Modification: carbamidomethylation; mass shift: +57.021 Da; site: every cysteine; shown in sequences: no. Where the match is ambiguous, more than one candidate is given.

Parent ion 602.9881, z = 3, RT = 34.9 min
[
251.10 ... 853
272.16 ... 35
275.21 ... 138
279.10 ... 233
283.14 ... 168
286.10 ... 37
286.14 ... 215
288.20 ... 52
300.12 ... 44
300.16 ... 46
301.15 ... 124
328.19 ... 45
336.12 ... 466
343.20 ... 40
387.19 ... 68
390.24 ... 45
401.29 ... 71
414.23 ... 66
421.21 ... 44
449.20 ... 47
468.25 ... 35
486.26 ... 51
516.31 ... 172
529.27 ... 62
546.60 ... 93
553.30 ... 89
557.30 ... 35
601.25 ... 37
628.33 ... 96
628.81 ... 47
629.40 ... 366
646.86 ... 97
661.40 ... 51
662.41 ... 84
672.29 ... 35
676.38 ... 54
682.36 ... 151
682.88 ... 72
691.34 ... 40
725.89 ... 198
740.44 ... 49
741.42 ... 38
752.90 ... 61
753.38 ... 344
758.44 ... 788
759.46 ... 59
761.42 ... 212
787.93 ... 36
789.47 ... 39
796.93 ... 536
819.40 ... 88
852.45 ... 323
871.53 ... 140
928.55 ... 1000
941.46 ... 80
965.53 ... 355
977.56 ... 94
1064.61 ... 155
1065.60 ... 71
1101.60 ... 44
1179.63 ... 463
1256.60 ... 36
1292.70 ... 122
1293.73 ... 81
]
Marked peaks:
275.21 y2 +KK
390.24 y3 +D
553.30 y4 +Y
753.38 y6 +AE
852.45 y7 +V
965.53 y8 +L
1064.61 y9 +V
1179.63 y10 +D
1292.70 y11 +I
646.86 y11 2+
725.89 y13 2+ +SA
761.42 y14 2+ +A
796.93 y15 2+ +A
286.14 b3 +DVA
628.33 b7
752.90 y14-NH3 2+
787.93 y15-H2O 2+
272.16 int SAI
300.16 int AID
301.15 int AASA
328.19 int IDV
343.20 int ASAI
387.19 int SAID
ID: DVAASAIDVLVAEYDKK - 99%
Modifications: none
Elemental formula: C80H131N19O28
Monoisotopic mass: 1805.9411 Da
Precursor error: +0.8 ppm
Intensity explained: 39%
Bond coverage: 12 of 16
Protein's organism: Myxococcus xanthus
Measured neutral mass: 1805.942 Da

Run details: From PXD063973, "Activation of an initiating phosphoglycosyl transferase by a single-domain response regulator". This sample is of Myxococcus xanthus DK 1622 origin. Sample details: strain: DK1622 background; material: cells. Proteolysis was carried out with trypsin. Mass spectrometer: Orbitrap Exploris 480. Fragmentation method: HCD.